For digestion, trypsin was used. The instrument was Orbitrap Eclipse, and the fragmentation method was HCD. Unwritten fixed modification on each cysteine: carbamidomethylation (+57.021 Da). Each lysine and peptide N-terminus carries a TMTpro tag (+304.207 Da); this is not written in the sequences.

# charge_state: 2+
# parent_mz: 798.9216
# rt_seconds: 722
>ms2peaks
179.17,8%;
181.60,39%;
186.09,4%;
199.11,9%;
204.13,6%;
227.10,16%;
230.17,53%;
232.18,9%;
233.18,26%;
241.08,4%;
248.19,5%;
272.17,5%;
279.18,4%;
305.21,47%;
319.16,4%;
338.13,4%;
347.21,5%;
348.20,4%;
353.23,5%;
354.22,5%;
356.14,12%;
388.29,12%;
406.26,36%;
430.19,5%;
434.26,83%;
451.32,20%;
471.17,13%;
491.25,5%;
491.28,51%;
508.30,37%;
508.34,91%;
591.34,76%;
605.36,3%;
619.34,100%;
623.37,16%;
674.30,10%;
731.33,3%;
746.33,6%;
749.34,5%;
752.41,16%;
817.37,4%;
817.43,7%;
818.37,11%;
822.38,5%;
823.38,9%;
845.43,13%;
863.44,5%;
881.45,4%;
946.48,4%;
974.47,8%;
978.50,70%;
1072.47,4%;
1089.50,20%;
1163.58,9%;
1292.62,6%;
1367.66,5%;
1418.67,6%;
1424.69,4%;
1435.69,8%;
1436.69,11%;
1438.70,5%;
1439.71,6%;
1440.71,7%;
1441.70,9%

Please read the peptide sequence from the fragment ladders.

For the precursor at m/z 798.9216 in charge state 2+, the neutral mass is 1595.829 Da.

With water plus a proton (19.018) as the starting point, the y ladder from the C-terminus reads:
y1 451.32: +432.30 = K(+304.21)
y2 508.34: +57.02 = G
y3 623.37: +115.03 = D
y4 752.41: +129.04 = E
y5 881.45: +129.04 = E
y6 978.50: +97.05 = P
y8 1163.58: +185.08 = tentatively A + N, or G + Q, order unknown
Step from the final y ion to the whole peptide (MH+): 433.26 = E with the terminal +304.21

b series, read from the N-terminus, beginning at a proton (1.007):
b1 434.26: +433.25 = E with the terminal +304.21
b2 491.28: +57.02 = G
b3 619.34: +128.06 = Q
b5 845.43: +226.09 = tentatively E + P, order unknown
b6 974.47: +129.04 = E
b7 1089.50: +115.03 = D
From the final b ion to the whole peptide (MH+ minus water): 489.33 = tentatively G + K(+304.21), order unknown

The peptide assignment is EGQPEEDGK, for which the calculated mass is 1595.829 Da.

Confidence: very strong
What each peak is: 186.09 -> int. GQ, 199.11 -> int. PE-CO, 227.10 -> int. PE, 305.21 -> whole tag, 338.13 -> int. PEE-H2O, 356.14 -> int. PEE, 406.26 -> a1, 434.26 -> b1, 451.32 -> y1, 471.17 -> int. PEED, 491.28 -> b2, 508.34 -> y2, 591.34 -> a3, 605.36 -> y3-H2O, 619.34 -> b3, 623.37 -> y3, 752.41 -> y4, 817.43 -> a5, 845.43 -> b5, 863.44 -> y5-H2O, 881.45 -> y5, 946.48 -> a6, 974.47 -> b6, 978.50 -> y6, 1072.47 -> b7-NH3, 1089.50 -> b7, 1163.58 -> y8